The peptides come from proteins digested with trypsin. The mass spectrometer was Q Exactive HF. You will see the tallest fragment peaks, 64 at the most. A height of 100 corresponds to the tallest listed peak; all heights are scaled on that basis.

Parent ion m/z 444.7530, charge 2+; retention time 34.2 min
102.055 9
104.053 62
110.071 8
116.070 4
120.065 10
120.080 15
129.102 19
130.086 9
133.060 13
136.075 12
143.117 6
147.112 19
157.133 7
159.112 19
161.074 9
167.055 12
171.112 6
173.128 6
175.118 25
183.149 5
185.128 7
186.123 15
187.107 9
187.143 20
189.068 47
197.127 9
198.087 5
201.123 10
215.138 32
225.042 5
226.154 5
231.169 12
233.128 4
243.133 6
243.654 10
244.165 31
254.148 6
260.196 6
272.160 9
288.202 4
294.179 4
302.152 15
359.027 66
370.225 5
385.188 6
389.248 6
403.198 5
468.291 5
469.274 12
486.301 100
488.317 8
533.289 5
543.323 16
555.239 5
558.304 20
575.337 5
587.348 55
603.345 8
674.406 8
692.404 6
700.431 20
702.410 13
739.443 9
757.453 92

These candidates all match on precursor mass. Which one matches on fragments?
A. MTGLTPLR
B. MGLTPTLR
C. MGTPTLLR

Option B: MGLTPTLR. Ion types: b and y; matched: 6 for A, 12 for B and 5 for C.

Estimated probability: 0.99
Ions assigned:
104.053: imm. M
143.117: internal GL-CO
161.074: a2
171.112: internal GL
175.118: y1
187.143: internal LT-CO
189.068: b2
197.127: internal LT-H2O
215.138: internal LT
243.654: y4^2
254.148: internal GLT-H2O
272.160: internal GLT
288.202: y2
294.179: y5^2
302.152: b3
370.225: y7-H2O^2
385.188: b4-H2O
389.248: y3
403.198: b4
468.291: y4-H2O
469.274: y4-NH3
486.301: y4
587.348: y5
700.431: y6
739.443: y7-H2O
757.453: y7